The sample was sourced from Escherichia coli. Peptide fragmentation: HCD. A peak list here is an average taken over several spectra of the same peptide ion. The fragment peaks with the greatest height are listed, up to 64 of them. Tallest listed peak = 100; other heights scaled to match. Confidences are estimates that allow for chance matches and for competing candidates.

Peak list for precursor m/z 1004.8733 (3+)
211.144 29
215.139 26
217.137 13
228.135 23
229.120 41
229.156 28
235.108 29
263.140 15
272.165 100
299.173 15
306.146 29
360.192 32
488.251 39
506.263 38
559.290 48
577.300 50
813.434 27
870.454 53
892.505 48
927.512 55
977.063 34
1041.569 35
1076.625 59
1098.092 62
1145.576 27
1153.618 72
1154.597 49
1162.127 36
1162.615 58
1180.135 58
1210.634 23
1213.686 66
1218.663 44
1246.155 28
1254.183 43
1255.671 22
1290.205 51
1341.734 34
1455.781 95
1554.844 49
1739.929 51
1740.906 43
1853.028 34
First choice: SALYAALQNEVLNAVNQHALFFAAALPR [99%]
PTMs: none; Calculated mass: 3011.5981 Da; Bonds covered: 14 of 27; Residues whose order the peaks leave open: S1-L3, Y4-A5, N9-V11, A19-L20, F21-R28
Assignments: int. LP 211.144; int. LN 228.135; int. EV 229.120; int. YA 235.108; b3 272.165; int. LNA 299.173; int. YAA 306.146; b5-H2O 488.251; b5 506.263; b6-H2O 559.290; b6 577.300; y15 2+ 813.434; y16 2+ 870.454; y8 892.505; y10 1076.625; y20 2+ 1098.092; y21-NH3 2+ 1153.618; y21 2+ 1162.127; y21 2+ isotope 1162.615; y11 1213.686; y22 2+ 1218.663; y23 2+ 1254.183; b12-H2O 1255.671; y12 1341.734; y13 1455.781; y14 1554.844; y16 1739.929; y16 isotope 1740.906; y17 1853.028